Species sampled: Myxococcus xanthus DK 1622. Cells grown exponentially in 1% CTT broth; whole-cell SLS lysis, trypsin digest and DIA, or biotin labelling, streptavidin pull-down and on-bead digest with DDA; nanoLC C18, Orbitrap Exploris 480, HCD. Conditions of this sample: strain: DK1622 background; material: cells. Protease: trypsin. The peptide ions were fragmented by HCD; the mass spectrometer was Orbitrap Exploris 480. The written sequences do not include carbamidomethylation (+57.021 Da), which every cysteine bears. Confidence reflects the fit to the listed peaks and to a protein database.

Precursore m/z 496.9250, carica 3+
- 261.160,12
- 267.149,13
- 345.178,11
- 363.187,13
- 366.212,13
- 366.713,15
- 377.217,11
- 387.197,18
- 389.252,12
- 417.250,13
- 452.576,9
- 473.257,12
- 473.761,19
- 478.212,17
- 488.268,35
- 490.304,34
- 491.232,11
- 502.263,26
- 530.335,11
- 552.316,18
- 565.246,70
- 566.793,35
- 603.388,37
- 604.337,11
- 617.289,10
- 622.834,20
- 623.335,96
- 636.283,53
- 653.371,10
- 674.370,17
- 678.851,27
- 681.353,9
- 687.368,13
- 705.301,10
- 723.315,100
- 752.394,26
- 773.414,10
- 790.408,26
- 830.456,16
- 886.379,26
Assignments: y3 363.187; y4 478.212; y5 565.246; y6 636.283; y7 723.315; y8 886.379; b3 377.217; b4 490.304; b5 603.388; y3-H2O 345.178; y7-H2O 705.301; y9-H2O 2+ 491.232; internal FI 261.160; internal KFI 389.252
Leading candidate: TKFILYSASDESK
Estimated probability: 99%
PTMs: none
Formula: C67H105N15O23
Monoisotopic mass: 1487.7508 Da
Precursor mass error: +1.6 ppm
Bond coverage: 8 of 12
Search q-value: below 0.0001
Protein: Response regulator (MXAN_0732, Q1DEC5)
Measured neutral mass: 1487.753 Da